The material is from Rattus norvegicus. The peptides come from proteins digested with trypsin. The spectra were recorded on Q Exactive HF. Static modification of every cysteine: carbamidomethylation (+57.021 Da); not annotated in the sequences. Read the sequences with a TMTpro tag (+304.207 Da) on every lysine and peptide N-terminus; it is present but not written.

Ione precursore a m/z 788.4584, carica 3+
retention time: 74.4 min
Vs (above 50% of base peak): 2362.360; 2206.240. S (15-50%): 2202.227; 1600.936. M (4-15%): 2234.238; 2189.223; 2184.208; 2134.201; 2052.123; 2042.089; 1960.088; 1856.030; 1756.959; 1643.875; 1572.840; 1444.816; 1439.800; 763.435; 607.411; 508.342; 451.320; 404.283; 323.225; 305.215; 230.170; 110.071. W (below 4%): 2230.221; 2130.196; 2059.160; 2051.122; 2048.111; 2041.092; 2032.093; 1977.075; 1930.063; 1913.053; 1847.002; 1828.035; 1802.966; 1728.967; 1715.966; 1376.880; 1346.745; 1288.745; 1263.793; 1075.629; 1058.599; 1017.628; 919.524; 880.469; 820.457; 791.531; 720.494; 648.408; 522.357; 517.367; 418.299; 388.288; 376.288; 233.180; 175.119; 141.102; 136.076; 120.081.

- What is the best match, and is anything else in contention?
  VLMDGVRPSSPEALVGK, probability 99%

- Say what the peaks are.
  1600.936 [y13], 763.435 [b4], 1756.959 [b14], 508.342 [y2], 1856.030 [b15], 404.283 [b1], 1960.088 [y16], 451.320 [y1], 1643.875 [b13], 1572.840 [b12], 607.411 [y3], 305.215 [cleaved tag], 1075.629 [b7], 517.367 [b2], 1017.628 [y7], 1288.745 [y10], 1728.967 [a14], 1828.035 [a15], 791.531 [y5], 376.288 [a1], 1913.053 [b16], 1058.599 [b7-NH3], 1847.002 [y15], 820.457 [b5], 648.408 [b3], 720.494 [y4], 919.524 [b6], 1346.745 [b10], 1715.966 [y14]

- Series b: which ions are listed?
  b1, b2, b3, b4, b5, b6, b7, b10, b12, b13, b14, b15 and b16.